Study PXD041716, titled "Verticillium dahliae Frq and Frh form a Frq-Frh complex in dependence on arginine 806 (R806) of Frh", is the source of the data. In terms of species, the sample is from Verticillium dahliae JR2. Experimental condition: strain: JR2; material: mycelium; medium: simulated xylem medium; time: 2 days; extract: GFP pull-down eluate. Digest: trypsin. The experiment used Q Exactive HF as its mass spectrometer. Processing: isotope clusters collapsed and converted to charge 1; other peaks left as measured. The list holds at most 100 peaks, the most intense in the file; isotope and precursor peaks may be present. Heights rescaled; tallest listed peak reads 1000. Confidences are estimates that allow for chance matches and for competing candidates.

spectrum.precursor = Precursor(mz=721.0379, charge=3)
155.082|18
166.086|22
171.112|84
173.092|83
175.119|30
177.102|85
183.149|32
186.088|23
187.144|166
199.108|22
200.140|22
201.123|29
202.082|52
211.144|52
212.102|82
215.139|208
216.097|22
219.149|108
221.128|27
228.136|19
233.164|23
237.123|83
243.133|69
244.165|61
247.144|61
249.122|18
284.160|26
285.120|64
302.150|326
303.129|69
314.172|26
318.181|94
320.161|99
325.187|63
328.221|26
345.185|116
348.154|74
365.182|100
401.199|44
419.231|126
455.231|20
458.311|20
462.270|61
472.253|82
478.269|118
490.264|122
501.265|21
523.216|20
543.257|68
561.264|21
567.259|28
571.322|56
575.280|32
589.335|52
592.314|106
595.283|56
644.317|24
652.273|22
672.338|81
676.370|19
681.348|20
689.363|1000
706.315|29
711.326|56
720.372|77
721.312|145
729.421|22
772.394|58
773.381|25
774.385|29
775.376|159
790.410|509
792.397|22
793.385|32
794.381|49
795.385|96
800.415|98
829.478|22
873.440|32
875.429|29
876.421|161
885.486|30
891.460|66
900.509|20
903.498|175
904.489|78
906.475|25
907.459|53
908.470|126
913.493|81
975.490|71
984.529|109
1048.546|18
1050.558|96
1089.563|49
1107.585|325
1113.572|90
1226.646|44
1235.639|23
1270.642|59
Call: ATFVAVSNTYGFLTPNLW[+31.9898]K (confidence 0.90)
Modifications: dioxidation on W18; Theoretical neutral mass: 2160.0892 Da; Error: +1.3 ppm; Matched intensity: 67%; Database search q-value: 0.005; Taxon: Verticillium dahliae; Order taken from the database: A1-T2, L13-T14, W18-K19
Annotation: 155.082 b2-H2O; 171.112 int. VA; 173.092 b2; 187.144 int. LT-CO; 199.108 int. TP; 200.140 int. NL-CO; 202.082 int. SN; 212.102 int. PN; 215.139 int. LT; 216.097 int. NT; 219.149 int. FV-CO; 221.128 int. TF-CO; 228.136 int. NL; 247.144 int. FV; 249.122 int. TF; 285.120 int. SNT-H2O; 302.150 b3-H2O; 303.129 int. SNT; 318.181 int. FVA; 320.161 b3; 325.187 int. PNL; 345.185 y5++; 348.154 y2-NH3; 365.182 y2; 419.231 b4; 462.270 a5; 472.253 b5-H2O; 478.269 y3; 490.264 b5; 543.257 int. PNLW[+31.9898]; 571.322 b6-H2O; 575.280 y4-NH3; 589.335 b6; 592.314 y4; 672.338 y5-NH3; 676.370 b7; 689.363 y5; 772.394 b8-H2O; 773.381 b8-NH3; 790.410 b8; 873.440 b9-H2O; 885.486 y7-H2O; 891.460 b9; 903.498 y7; 1050.558 y8; 1089.563 y9-H2O; 1107.585 y9; 1270.642 y10